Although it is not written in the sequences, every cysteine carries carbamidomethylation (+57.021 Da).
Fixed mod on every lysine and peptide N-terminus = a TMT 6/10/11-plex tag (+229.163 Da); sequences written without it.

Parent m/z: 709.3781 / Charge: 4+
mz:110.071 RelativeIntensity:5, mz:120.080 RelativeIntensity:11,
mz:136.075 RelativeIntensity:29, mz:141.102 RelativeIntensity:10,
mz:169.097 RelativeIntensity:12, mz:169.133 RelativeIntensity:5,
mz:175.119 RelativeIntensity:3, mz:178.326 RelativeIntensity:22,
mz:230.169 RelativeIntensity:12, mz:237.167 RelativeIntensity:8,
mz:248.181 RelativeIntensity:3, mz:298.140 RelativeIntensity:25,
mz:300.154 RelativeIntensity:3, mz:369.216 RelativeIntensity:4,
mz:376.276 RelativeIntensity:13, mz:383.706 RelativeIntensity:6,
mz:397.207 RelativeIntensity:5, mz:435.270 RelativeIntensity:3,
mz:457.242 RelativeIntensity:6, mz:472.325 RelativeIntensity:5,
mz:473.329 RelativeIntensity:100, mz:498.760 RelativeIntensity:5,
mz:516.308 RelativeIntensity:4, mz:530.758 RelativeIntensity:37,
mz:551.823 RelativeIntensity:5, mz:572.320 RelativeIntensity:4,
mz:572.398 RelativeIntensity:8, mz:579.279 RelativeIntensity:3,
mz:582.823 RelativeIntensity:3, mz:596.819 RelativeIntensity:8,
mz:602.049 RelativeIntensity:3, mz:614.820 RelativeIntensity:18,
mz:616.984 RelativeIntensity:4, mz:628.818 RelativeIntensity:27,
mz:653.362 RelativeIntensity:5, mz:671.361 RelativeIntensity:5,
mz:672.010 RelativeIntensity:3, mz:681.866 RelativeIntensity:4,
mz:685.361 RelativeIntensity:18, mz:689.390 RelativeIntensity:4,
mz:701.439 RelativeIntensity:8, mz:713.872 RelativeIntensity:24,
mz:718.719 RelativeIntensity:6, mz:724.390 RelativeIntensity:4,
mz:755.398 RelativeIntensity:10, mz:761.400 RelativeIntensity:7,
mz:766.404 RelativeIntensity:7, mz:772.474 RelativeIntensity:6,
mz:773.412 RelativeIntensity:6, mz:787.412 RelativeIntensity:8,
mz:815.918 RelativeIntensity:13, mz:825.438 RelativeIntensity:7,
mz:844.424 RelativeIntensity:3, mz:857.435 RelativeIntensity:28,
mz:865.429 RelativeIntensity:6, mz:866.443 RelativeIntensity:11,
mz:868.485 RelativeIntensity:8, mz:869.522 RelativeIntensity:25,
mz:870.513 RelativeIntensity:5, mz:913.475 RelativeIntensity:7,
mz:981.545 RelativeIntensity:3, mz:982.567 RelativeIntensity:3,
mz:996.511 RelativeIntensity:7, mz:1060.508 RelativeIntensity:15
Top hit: LNDGHFM(+15.99)PVLGFGTYAPAEVPK (prob. 0.99)
Modifications: oxidation on M7
Formula: C126[13C]8H202N28[15N]2O35S
Theoretical neutral mass: 2833.4879 Da
Precursor mass error: -1.6 ppm
Share of listed intensity explained: 74%
Order not fixed by the main ion series: L1-D3, G4-H5, Y15-A16
Fragment assignments: 110.071 imm(H); 120.080 imm(F); 136.075 imm(Y); 141.102 int AP-CO; 169.097 int AP; 230.169 cleaved tag; 237.167 y_2^2+; 298.140 int PAE; 300.154 int AEV; 376.276 y_1; 383.706 b_5^2+; 397.207 int PAEV; 435.270 y_6^2+; 457.242 b_6^2+; 473.329 y_2; 530.758 b_7^2+; 572.320 b_3; 572.398 y_3; 579.279 b_8^2+; 628.818 b_9^2+; 685.361 b_10^2+; 701.439 y_4; 713.872 b_11^2+; 724.390 y_12-H2O^2+; 766.404 b_5; 772.474 y_5; 787.412 b_12^2+; 815.918 b_13^2+; 857.435 b_14-H2O^2+; 866.443 b_14^2+; 869.522 y_6; 913.475 b_6; 996.511 b_7-CH4SO; 1060.508 b_7

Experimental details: The sample is from Homo sapiens. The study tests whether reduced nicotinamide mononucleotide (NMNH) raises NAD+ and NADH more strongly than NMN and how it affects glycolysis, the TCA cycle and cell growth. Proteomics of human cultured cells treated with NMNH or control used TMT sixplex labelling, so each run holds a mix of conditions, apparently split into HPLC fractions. Recorded for this sample: material: cultured cells. For digestion, trypsin was used. Acquisition details: instrument Orbitrap Fusion Lumos, fragmentation HCD.